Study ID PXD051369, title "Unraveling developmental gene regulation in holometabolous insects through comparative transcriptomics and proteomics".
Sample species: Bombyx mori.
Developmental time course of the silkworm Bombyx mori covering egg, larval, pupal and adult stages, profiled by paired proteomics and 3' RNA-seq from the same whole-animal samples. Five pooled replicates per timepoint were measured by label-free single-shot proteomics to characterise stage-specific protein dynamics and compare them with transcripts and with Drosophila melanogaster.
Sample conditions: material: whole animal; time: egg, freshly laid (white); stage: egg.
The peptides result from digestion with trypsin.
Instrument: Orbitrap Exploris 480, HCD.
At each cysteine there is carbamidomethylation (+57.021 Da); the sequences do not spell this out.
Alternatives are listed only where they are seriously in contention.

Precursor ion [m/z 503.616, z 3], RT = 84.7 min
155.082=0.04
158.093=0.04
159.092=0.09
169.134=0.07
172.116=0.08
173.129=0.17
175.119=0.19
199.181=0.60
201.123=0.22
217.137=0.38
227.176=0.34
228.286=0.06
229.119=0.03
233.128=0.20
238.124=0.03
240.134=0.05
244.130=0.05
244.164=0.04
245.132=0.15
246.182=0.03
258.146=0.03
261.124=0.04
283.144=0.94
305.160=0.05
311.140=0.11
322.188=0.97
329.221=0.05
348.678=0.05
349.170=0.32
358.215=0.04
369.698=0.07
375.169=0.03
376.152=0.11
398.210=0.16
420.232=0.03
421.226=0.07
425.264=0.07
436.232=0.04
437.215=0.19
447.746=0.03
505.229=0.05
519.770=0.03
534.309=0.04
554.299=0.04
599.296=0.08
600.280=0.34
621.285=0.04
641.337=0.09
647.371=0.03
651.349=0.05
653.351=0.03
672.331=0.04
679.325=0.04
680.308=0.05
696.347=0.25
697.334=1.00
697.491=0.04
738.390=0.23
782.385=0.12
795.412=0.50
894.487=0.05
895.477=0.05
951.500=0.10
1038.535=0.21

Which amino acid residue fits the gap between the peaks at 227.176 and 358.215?
Observed 131.039, residue mass 131.040, matched to methionine (M).

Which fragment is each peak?
158.093 -> y1-NH3+ | 175.119 -> y1+ | 199.181 -> a2+ | 227.176 -> b2+ | 240.134 -> internal LSG-H2O | 244.130 -> internal SGV | 258.146 -> internal LSG | 358.215 -> b3+ | 369.698 -> y6++ | 398.210 -> y7++ | 425.264 -> y3+ | 447.746 -> y8++ | 519.770 -> y10++ | 554.299 -> y4+ | 641.337 -> y5+ | 738.390 -> y6+ | 795.412 -> y7+ | 894.487 -> y8+ | 951.500 -> y9+ | 1038.535 -> y10+

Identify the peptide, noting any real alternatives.
LLMLSGVGPSEHLR (0.99)

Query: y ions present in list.
y1, y3, y4, y5, y6, y7, y8, y9 and y10.

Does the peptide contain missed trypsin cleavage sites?
No site was missed.

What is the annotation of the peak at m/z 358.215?
The signal at m/z 358.215 is annotated b3+: the first 3 residues (LLM), charge 1+.

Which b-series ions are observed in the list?
b2 and b3.